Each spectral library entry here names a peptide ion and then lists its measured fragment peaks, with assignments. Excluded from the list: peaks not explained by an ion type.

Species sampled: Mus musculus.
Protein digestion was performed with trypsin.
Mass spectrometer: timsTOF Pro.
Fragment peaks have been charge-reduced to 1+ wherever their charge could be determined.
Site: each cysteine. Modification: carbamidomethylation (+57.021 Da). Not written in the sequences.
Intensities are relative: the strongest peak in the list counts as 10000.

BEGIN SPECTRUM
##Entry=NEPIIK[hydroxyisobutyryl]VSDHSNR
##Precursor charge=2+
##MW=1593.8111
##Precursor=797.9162
#	M/Z	norm. int.	assignment
1	454.233	107	b4
2	513.250	181	y4
3	715.307	250	y6
4	814.388	288	y7
5	880.511	121	b7
6	1028.513	250	y8
7	1351.736	2007	y11
8	1594.822	10000	prec
END SPECTRUM
Confidence in the match: 0.90

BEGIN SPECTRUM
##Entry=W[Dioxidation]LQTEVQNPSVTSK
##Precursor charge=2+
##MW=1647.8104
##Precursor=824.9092
#	M/Z	norm. int.	assignment
1	335.189	843	y3
2	472.240	575	LQTE internal
3	561.266	340	b4
4	618.344	1905	y6
5	707.368	779	y13-NH3++
6	732.383	1503	y7
7	789.378	1743	b6
8	860.443	905	y8
9	917.432	1139	b7
10	959.521	1183	y9
11	1088.547	815	y10
12	1189.597	2602	y11
13	1296.614	638	b11-H2O
14	1317.670	1601	y12
15	1430.745	10000	y13
END SPECTRUM
Confidence in the match: 0.90

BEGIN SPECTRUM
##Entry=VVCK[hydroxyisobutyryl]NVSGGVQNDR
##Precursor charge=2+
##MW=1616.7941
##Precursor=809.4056
#	M/Z	norm. int.	assignment
1	532.249	301	y4
2	573.309	122	b4
3	688.340	223	y6
4	701.825	122	y12-NH3++
5	745.359	474	y7
6	758.422	188	a6
7	786.417	641	b6
8	800.391	248	prec-H2O++
9	832.390	1542	y8
10	873.449	150	b7
11	931.454	467	y9
12	1045.507	464	y10
13	1419.663	1301	y12
14	1518.736	306	y13
15	1617.806	10000	prec
END SPECTRUM
Confidence in the match: 0.90